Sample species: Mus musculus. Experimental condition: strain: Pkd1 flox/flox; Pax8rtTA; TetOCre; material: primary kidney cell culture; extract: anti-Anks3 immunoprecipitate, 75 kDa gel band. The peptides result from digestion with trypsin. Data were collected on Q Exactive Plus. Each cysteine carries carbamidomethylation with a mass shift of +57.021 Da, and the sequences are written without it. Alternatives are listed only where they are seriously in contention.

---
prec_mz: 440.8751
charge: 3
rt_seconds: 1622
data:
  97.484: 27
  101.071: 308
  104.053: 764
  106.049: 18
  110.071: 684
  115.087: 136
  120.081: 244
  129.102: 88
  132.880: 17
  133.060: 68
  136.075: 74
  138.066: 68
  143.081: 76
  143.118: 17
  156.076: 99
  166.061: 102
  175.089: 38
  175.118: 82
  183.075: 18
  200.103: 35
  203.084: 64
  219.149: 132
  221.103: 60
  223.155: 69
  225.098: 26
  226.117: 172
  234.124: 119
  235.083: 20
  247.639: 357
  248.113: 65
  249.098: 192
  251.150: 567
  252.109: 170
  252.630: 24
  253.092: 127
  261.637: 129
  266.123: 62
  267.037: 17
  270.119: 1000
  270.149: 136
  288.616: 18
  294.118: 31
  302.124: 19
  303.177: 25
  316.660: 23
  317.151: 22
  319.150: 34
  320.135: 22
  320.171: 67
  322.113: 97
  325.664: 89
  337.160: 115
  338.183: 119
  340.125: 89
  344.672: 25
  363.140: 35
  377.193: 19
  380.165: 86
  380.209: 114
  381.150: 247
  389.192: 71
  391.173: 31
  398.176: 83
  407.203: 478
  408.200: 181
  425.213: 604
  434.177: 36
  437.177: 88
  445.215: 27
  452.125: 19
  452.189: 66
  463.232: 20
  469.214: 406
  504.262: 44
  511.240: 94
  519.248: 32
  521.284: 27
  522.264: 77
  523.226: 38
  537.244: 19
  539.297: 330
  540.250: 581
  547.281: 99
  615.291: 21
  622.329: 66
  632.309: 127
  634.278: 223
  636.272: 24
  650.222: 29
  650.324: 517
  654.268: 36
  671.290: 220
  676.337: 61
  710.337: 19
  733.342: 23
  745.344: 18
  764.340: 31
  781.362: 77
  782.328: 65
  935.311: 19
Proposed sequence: LHSSPQMAAQHN (99%)
Mods: none; Chemical formula: C54H85N19O18S; Mass error: -0.5 ppm; Source protein: Scinderin (Scin, Q60604); Taxon: Mus musculus; Observed mass: 1319.603 Da; Residues the ladder does not order: L1-H2
Matched peaks:
ion	m/z
immonium Q	101.071
immonium M	104.053
immonium H	110.071
internal-AA-CO	115.087
y1	133.060
internal-AA	143.081
internal-MA-CO	175.089
internal-AQ	200.103
internal-MA	203.084
a2	223.155
internal-HS	225.098
internal-PQ	226.117
b2	251.150
y2-H2O	252.109
b5-H2O 2+	252.630
y2-NH3	253.092
b5 2+	261.637
internal-QH	266.123
y2	270.119
b6-H2O 2+	316.660
b6-NH3 2+	317.151
b3-H2O	320.171
b6 2+	325.664
internal-AQH	337.160
b3	338.183
y3-H2O	380.165
y3-NH3	381.150
y3	398.176
b4-H2O	407.203
internal-AAQH	408.200
b4	425.213
y4-NH3	452.189
y4	469.214
b5	522.264
y5-NH3	523.226
y5	540.250
a6	622.329
b6-H2O	632.309
b6	650.324
y6-NH3	654.268
y6	671.290
b7-NH3	764.340
b7	781.362
y7-NH3	782.328